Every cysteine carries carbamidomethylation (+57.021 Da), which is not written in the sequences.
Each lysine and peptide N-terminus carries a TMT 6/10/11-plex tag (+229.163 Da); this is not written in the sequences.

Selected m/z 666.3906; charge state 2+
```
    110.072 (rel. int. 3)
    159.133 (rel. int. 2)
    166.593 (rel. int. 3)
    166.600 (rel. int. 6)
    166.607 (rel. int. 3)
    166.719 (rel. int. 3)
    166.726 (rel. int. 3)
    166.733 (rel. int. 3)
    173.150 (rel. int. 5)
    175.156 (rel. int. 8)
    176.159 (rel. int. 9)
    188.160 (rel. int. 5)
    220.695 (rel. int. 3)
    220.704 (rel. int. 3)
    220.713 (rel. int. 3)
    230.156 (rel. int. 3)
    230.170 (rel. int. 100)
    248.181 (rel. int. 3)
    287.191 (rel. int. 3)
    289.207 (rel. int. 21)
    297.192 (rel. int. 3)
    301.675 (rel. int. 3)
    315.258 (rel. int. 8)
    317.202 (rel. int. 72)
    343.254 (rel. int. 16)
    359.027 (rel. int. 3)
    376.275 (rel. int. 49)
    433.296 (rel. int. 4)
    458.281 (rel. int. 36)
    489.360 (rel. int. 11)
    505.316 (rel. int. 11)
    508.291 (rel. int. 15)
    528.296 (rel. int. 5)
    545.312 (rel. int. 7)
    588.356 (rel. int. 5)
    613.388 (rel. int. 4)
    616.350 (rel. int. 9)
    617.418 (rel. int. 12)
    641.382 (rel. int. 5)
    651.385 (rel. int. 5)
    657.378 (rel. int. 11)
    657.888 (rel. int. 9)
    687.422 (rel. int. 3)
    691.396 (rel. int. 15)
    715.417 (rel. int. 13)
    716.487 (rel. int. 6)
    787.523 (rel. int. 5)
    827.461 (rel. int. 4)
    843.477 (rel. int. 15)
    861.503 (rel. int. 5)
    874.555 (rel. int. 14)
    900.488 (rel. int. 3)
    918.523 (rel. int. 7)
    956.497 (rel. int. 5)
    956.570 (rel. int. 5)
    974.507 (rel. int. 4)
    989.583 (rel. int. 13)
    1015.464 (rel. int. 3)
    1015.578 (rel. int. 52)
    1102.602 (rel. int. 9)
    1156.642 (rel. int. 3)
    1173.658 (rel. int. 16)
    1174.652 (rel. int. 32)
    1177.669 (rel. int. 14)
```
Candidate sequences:
1. SPGGLWEK: 99%
Formula: C56[13C]8H100N12[15N]2O16; Calculated mass: 1330.7651 Da; Error: +1.2 ppm; Matched intensity: 51%; Backbone bonds with an ion: 7 of 7; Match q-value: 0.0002; From protein: protein acetyllysine N-acetyltransferase (DQK91_09440, A0A6P1ZI05); Protein positions: 43-50; Taxon: Oceanidesulfovibrio marinus; Order not fixed by the main ion series: none
Identified fragments: 376.28 [y1]; 505.32 [y2]; 691.40 [y3]; 861.50 [y5]; 918.52 [y6]; 1015.58 [y7]; 508.29 [y7^2]; 317.20 [b1]; 528.30 [b4]; 641.38 [b5]; 827.46 [b6]; 956.50 [b7]; 289.21 [a1]; 613.39 [a5]; 657.38 [p-H2O^2]; 230.17 [whole tag]
Probably mixed in: IDSAVQIK [z=2] - 458.28 [b2]; 489.36 [y2]; 545.31 [b3]; 616.35 [b4]; 617.42 [y3]; 715.42 [b5]; 716.49 [y4]; 787.52 [y5]; 843.48 [b6]; 874.56 [y6]; 989.58 [y7]

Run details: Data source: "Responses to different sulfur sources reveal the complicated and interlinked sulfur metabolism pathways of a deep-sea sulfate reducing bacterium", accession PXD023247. Taxon: Oceanidesulfovibrio marinus. Sample conditions: run type: fraction series; strain: CS1; material: cells. Proteolysis: trypsin. Instrument = Q Exactive Plus; fragmentation = HCD.